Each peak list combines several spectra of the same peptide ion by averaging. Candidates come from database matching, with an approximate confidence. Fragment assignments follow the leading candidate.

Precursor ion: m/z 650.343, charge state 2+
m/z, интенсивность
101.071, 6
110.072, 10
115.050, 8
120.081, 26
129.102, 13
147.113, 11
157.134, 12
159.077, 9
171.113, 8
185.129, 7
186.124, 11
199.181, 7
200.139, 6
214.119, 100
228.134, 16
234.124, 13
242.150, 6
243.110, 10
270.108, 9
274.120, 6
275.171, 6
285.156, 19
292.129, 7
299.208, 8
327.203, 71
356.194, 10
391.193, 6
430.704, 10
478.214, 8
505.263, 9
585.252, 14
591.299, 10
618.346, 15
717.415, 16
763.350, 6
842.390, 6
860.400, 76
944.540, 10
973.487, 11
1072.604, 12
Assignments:
* 214.12 = b2
* 860.40 = y8
* 327.20 = b3
* 585.25 = internal PGDLSD
* 129.10 = y1-H2O
* 973.49 = y9
* 186.12 = a2
* 147.11 = y1
* 591.30 = y5
* 430.70 = y8(2+)
* 270.11 = internal PGD
* 115.05 = b1
* 299.21 = a3
* 478.21 = y4
* 842.39 = y8-H2O
* 763.35 = y7
Candidate: (carb)-AVLLPGDLSDEK, confident
Modifications: carbamylation on the N-terminus
Elemental formula: C56H94N14O21
Theoretical neutral mass: 1298.6718 Da
Bond coverage: 8 of 11
Source protein: Uncharacterized oxidoreductase YghA (yghA, P0AG84)
Protein positions: 102-113
Species: Escherichia coli
Residues the ladder does not order: G6-D7, S9-E11

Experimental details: Origin (species): Escherichia coli. For these spectra the fragmentation method was HCD.